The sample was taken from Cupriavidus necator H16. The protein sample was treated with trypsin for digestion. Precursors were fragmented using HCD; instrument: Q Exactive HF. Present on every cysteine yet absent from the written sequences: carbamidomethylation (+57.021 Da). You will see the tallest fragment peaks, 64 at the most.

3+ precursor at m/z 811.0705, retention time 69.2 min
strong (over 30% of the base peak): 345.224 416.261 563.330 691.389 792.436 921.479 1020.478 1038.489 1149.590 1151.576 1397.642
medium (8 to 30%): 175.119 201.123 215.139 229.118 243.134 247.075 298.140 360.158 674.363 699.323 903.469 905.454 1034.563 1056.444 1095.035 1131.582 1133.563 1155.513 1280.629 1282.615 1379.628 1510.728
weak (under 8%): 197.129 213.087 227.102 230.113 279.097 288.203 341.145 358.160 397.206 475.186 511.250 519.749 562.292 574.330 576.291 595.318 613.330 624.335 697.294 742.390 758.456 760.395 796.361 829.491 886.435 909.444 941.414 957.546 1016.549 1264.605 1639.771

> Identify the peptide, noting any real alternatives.
  ELVDRFYDLMDLETQFAGLR	99%

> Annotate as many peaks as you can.
y1+: 175.119
int(DL-CO): 201.123
a2+: 215.139
int(DL): 229.118
int(TQ): 230.113
b2+: 243.134
int(MD): 247.075
int(YD): 279.097
y2+: 288.203
y3+: 345.224
int(DLE): 358.160
int(DLM): 360.158
y4+: 416.261
int(DLMD): 475.186
b8++: 519.749
y5+: 563.330
b9++: 576.291
b5-H2O+: 595.318
b5+: 613.330
y6-NH3+: 674.363
y6+: 691.389
b11++: 699.323
b6-H2O+: 742.390
b6+: 760.395
y7+: 792.436
y8-H2O+: 903.469
b7-H2O+: 905.454
y8+: 921.479
y9-H2O+: 1016.549
b8-H2O+: 1020.478
y9+: 1034.563
b8+: 1038.489
y18++: 1095.035
y10-H2O+: 1131.582
b9-H2O+: 1133.563
y10+: 1149.590
b9+: 1151.576
b10-H2O+: 1264.605
y11+: 1280.629
b10+: 1282.615
b11-H2O+: 1379.628
b11+: 1397.642
b12+: 1510.728
b13+: 1639.771

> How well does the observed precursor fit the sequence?
That is an error of +0.3 ppm, since the calculated m/z is 811.0703.

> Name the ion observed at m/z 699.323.
The ion observed at m/z 699.323 is b11++. It represents the first 11 residues (ELVDRFYDLMD), charge 2+.

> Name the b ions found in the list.
b2, b5, b6, b8, b9, b10, b11, b12 and b13.

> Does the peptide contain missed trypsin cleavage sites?
The missed-cleavage count is 1, with no cut after R5.